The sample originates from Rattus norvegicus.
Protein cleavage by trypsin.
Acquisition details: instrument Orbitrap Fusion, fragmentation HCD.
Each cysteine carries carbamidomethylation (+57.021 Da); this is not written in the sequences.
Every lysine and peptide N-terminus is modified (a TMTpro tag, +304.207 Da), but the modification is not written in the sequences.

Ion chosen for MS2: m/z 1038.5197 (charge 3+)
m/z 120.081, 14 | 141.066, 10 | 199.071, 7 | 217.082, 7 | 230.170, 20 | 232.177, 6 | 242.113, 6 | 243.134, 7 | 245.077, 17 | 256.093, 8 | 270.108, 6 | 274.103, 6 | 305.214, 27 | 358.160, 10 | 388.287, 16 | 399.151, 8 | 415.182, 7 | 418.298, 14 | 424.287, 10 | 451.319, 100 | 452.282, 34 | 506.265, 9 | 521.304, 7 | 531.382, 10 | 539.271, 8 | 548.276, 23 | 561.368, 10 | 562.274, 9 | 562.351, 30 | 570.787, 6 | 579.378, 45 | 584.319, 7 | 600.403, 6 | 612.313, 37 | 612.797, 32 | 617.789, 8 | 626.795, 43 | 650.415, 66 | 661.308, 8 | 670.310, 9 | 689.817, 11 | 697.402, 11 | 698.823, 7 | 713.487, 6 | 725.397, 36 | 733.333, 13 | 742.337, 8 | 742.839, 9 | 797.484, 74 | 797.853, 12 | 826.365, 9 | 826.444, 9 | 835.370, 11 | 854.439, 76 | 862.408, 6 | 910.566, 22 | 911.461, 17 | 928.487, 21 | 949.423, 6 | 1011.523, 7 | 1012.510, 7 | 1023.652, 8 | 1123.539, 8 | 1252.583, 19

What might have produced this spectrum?
FCLEGM(ox)EESGSEGLDELIFAQK
Match confidence: strong
Also possible: none

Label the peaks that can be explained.
m/z 451.319: y1
m/z 854.439: b4
m/z 797.484: y4
m/z 650.415: y3
m/z 579.378: y2
m/z 612.313: b2
m/z 725.397: b3
m/z 452.282: b1
m/z 562.351: y2-NH3
m/z 305.214: whole tag
m/z 910.566: y5
m/z 1252.583: b8-CH4SO
m/z 911.461: b5
m/z 245.077: int(DE)
m/z 120.081: F immonium
m/z 697.402: a3
m/z 424.287: a1
m/z 358.160: int(LDE)
m/z 561.368: y2-H2O
m/z 826.444: a4
m/z 1023.652: y6
m/z 1123.539: b7-CH4SO
m/z 256.093: int(ESG-H2O)
m/z 584.319: a2
m/z 415.182: int(EGLD)
m/z 199.071: int(ES-H2O)
m/z 217.082: int(ES)
m/z 243.134: int(LE)
m/z 274.103: int(ESG)

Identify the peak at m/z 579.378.
The peak at m/z 579.378 is y2: the last 2 residues (QK), charge 1+.

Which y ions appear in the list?
y1, y2, y3, y4, y5 and y6.

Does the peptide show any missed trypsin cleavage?
No.